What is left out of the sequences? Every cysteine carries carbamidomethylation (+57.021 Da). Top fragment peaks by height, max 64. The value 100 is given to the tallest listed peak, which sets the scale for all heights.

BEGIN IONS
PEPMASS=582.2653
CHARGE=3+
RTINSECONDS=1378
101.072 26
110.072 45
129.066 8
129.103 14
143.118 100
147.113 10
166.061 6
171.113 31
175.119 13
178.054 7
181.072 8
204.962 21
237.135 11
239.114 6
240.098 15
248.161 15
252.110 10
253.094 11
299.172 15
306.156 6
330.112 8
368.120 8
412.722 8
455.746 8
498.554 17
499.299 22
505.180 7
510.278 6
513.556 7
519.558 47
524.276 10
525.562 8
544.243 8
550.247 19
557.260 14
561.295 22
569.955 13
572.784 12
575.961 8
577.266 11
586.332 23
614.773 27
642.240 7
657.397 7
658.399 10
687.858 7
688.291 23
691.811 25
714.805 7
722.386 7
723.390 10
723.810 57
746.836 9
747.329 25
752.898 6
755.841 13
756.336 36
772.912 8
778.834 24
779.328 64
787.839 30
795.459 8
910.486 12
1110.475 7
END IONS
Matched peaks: 143.118: a2, 779.328: y13-17^2, 723.810: y12^2, 110.072: imm(H), 171.113: b2, 787.839: y13^2, 614.773: y10^2, 101.072: imm(Q), 691.811: y12-64^2, 778.834: y13-18^2, 586.332: y5, 688.291: y11^2, 499.299: y4, 299.172: b3, 557.260: y9^2, 755.841: y13-64^2, 175.119: y1, 723.390: y6, 525.562: y13^3, 412.722: y7^2, 714.805: y12-18^2, 239.114: int TH
Likeliest peptide: AVQAM[+15.9949]DCETHSPQVR - 99%
PTMs: oxidation on M5
Calculated mass: 1743.7669 Da
Backbone bonds with an ion: 10 of 14
Source protein: Dual specificity tyrosine-phosphorylation-regulated kinase 1A (DYRK1A, Q13627)
Location: 545-559
Organism: Homo sapiens

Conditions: The specimen is from Homo sapiens. The sample: strain: U2OS; material: cells; method: Q Exactive HF; fraction: F1. For these spectra the fragmentation method was HCD.